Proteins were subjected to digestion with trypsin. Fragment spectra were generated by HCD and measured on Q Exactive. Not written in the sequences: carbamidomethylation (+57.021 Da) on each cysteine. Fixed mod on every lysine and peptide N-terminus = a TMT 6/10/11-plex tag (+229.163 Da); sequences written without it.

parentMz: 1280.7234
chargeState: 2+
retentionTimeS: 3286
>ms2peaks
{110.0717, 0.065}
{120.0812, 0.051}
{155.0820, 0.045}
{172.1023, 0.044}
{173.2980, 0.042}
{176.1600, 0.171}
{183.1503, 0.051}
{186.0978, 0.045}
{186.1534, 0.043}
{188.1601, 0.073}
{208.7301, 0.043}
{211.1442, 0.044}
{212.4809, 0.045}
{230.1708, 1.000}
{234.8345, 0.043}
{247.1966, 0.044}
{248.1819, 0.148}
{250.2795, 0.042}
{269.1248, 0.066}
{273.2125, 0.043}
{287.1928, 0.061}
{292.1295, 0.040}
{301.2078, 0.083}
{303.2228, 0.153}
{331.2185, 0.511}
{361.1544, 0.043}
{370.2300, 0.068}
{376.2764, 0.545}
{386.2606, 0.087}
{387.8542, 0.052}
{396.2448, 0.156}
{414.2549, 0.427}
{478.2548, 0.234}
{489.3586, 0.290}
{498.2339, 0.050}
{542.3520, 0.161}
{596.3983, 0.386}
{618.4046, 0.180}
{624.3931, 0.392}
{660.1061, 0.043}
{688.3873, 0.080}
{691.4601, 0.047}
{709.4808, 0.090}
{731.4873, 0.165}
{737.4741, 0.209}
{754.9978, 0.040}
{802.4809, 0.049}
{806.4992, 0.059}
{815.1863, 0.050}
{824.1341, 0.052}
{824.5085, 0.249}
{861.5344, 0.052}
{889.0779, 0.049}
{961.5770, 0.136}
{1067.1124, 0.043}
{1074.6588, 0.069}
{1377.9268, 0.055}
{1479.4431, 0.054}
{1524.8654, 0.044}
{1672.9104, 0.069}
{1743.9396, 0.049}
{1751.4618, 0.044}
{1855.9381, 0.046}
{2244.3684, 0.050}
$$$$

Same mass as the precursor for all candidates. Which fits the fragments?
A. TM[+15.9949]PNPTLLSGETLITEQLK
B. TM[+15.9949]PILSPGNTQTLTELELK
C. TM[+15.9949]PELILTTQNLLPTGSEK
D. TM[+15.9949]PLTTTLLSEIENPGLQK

B

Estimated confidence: 0.99
Peak assignments: 230.1708 [whole tag]; 269.1248 [int PGN]; 303.2228 [a1]; 331.2185 [b1]; 376.2764 [y1]; 414.2549 [b2-CH4SO]; 478.2548 [b2]; 489.3586 [y2]; 498.2339 [int PGNTQ]; 618.4046 [y3]; 624.3931 [b4-CH4SO]; 688.3873 [b4]; 731.4873 [y4]; 737.4741 [b5-CH4SO]; 824.5085 [b6-CH4SO]; 961.5770 [y6]; 1074.6588 [y7]; 1672.9104 [y13]